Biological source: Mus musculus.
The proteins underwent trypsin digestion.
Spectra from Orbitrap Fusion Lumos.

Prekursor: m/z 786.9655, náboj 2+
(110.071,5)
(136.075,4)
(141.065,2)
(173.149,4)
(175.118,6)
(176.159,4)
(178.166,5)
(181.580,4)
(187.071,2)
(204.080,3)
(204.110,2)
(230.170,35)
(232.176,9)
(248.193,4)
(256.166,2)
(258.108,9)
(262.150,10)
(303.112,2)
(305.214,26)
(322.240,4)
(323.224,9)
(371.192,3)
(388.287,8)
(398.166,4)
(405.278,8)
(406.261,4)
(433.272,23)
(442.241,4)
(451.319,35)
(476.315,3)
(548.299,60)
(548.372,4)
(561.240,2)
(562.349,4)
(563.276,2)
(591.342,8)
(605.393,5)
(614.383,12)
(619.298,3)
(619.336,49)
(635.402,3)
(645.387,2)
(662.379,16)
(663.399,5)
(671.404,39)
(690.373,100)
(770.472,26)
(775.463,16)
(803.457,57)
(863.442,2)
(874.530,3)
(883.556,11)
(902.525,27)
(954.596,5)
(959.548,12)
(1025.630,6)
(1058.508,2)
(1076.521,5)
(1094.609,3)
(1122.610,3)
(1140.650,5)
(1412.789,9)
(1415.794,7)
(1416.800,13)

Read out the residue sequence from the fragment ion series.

The precursor sits at m/z 786.9655 with charge 2+, so the neutral mass is 1571.916 Da.

For the y series, read from the C-terminus and start from water plus a proton (19.018):
y1 451.319: +432.301 = K(+304.21)
y2 614.383: +163.064 = Y
y3 671.404: +57.021 = G
y4 770.472: +99.068 = V
y5 883.556: +113.084 = L/I
y6 954.596: +71.040 = A
y7 1025.630: +71.034 = A
y8 1140.650: +115.020 = D
Taking the last y ion from MH+ leaves 432.27 = Q with the terminal +304.21

Here is the b series, read from the N-terminus and starting from a proton (1.007):
b1 433.272: +432.265 = Q with the terminal +304.21
b2 548.299: +115.027 = D
b3 619.336: +71.037 = A
b4 690.373: +71.037 = A
b5 803.457: +113.084 = L/I
b6 902.525: +99.068 = V
b7 959.548: +57.023 = G
b8 1122.610: +163.062 = Y
Whole peptide (MH+, less water) minus the last b ion: 432.30 = K(+304.21)

Answer: the peptide is [TMTpro]-QDAAIVGYK[TMTpro], with calculated mass 1571.917 Da. The mass differences alone cannot distinguish L from I.

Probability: 0.99
Matched peaks: immonium Y at 136.075 | internal DA at 187.071 | internal AAI at 256.166 | internal DAA at 258.108 | whole tag at 305.214 | internal DAAI at 371.192 | a1 at 405.278 | b1 at 433.272 | y1 at 451.319 | b2 at 548.299 | a3 at 591.342 | y2 at 614.383 | b3 at 619.336 | a4 at 662.379 | y3 at 671.404 | b4 at 690.373 | y4 at 770.472 | a5 at 775.463 | b5 at 803.457 | a6 at 874.530 | y5 at 883.556 | b6 at 902.525 | y6 at 954.596 | b7 at 959.548 | y7 at 1025.630 | a8 at 1094.609 | b8 at 1122.610 | y8 at 1140.650